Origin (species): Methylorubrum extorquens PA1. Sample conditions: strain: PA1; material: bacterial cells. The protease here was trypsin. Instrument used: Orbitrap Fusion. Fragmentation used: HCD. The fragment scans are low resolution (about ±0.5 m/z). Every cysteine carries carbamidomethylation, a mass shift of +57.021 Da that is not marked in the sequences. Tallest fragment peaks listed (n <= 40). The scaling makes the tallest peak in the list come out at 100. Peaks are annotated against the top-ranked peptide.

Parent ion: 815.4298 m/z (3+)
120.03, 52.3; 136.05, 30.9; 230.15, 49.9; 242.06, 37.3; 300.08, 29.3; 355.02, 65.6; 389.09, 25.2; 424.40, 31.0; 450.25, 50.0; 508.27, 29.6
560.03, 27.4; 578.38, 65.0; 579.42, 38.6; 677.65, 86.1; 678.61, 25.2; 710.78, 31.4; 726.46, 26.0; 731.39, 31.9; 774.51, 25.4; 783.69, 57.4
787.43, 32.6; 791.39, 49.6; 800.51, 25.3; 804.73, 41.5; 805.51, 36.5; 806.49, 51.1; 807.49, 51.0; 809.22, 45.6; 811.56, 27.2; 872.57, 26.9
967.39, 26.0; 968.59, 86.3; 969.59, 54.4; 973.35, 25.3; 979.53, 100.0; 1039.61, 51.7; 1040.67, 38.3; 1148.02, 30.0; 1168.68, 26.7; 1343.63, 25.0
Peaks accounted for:
* 450.25 = y3 +FQR
* 578.38 = y4 +Q
* 805.51 = y6 +QV
* 968.59 = y7 +Y
* 1039.61 = y8 +A
* 230.15 = b2 +TQ
* 787.43 = y6-H2O
* 731.39 = b6-NH3
* 811.56 = b14-H2O²⁺
* 120.03 = immonium F
* 136.05 = immonium Y
* 969.59 = y7 iso1
* 1040.67 = y8 iso1
Sequence: TQYLQNVLGFLQAYQVQFQR
Confidence in the match: good
Theoretical neutral mass: 2443.2648 Da | Error: +1.1 ppm | Share of listed intensity explained: 36%